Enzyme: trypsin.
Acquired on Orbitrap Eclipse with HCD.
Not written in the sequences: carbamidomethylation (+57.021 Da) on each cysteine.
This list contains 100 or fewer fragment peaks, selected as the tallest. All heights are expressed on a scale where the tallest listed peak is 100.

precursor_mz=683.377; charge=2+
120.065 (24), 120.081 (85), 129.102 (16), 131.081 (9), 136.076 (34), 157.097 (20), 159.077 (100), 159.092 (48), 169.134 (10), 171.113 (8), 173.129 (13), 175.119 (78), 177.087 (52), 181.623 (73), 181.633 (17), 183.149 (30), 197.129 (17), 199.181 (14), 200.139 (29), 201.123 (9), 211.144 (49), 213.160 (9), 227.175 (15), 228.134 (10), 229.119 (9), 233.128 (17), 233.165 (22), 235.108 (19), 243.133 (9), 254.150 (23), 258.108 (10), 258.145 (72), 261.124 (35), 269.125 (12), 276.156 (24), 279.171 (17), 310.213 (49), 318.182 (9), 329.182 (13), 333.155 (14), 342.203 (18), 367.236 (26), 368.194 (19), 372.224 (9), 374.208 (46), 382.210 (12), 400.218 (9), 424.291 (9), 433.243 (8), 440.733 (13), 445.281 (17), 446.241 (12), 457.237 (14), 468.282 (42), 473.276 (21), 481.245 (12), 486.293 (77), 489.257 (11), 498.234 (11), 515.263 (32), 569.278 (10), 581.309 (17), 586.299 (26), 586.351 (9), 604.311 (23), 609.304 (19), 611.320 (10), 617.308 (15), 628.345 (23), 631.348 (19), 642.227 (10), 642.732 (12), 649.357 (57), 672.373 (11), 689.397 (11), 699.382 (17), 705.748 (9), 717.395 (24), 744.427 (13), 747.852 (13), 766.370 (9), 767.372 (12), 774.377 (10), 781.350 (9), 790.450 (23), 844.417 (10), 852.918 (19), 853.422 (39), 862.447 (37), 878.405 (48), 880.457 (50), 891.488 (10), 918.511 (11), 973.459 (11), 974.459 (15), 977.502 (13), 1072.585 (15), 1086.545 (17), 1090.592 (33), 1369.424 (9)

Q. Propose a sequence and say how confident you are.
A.
1. ASIGAGFIYPLVGT 0.99

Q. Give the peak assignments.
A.
* 120.065 = y1
* 120.081 = immonium F
* 129.102 = internal VG-CO
* 131.081 = a2
* 136.076 = immonium Y
* 157.097 = internal VG
* 159.077 = b2
* 171.113 = internal IG
* 173.129 = internal SI-CO
* 177.087 = y2
* 183.149 = internal PL-CO
* 201.123 = internal SI
* 211.144 = internal PL
* 213.160 = internal LV
* 233.128 = internal YP-CO
* 254.150 = b3-H2O
* 258.145 = y3-H2O
* 261.124 = internal YP
* 276.156 = y3
* 310.213 = internal PLV
* 318.182 = internal GFI
* 329.182 = b4
* 333.155 = internal GAGF
* 367.236 = internal PLVG
* 372.224 = a5
* 374.208 = internal IYP
* 382.210 = b5-H2O
* 400.218 = b5
* 457.237 = b6
* 468.282 = y5-H2O
* 473.276 = internal YPLV
* 481.245 = internal GFIY
* 486.293 = y5
* 586.299 = b7-H2O
* 604.311 = b7
* 631.348 = y6-H2O
* 649.357 = y6
* 689.397 = a8
* 699.382 = b8-H2O
* 717.395 = b8
* 744.427 = y7-H2O
* 862.447 = b9-H2O
* 880.457 = b9
* 977.502 = b10
* 1072.585 = b11-H2O
* 1090.592 = b11